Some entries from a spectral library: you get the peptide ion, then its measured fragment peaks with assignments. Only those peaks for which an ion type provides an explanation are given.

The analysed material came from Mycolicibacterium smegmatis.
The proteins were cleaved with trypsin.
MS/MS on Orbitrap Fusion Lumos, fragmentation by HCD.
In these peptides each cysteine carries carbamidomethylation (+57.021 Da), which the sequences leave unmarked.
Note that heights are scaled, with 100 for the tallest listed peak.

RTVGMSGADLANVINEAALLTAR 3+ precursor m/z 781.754
	347.202: 30 y3+
	460.284: 24 y4+
	494.745: 35 b10++
	573.368: 32 y5+
	587.284: 35 b12++
	636.819: 51 b13++
	644.405: 21 y6+
	715.443: 26 y7+
	844.480: 24 y8+
	875.400: 49 b9+
	958.527: 100 y9+
	1071.609: 57 y10+
	1173.558: 22 b12+
Certainty: 99%

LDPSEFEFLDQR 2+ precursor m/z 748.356
	157.097: 13 internal-PS-CO
	167.081: 12 internal-PS-H2O
	185.091: 20 internal-PS
	201.123: 11 a2+
	229.117: 15 b2+
	296.123: 28 internal-PSE-H2O
	303.176: 70 y2+
	314.133: 17 internal-PSE
	418.203: 19 y3+
	461.203: 5 internal-PSEF
	524.236: 4 b5-H2O+
	531.287: 13 y4+
	590.242: 7 internal-PSEFE
	625.295: 9 y10-H2O++
	634.299: 100 y10++
	678.354: 36 y5+
	737.307: 6 internal-PSEFEF
	807.395: 39 y6+
	954.464: 52 y7+
	1083.503: 26 y8+
	1170.535: 27 y9+
	1267.583: 9 y10+
Certainty: 99%

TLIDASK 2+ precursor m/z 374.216
	84.081: 7 imm(K-NH3)
	86.096: 15 imm(L/I)
	88.039: 2 imm(D)
	129.102: 16 y1-H2O+
	147.112: 11 y1+
	187.143: 100 a2+
	215.138: 13 b2+
	216.133: 6 y2-H2O+
	229.117: 9 internal-ID
	234.144: 17 y2+
	300.154: 4 internal-IDA
	305.181: 22 y3+
	420.207: 16 y4+
	515.280: 3 y5-H2O+
	533.290: 34 y5+
	646.373: 4 y6+
Certainty: 99%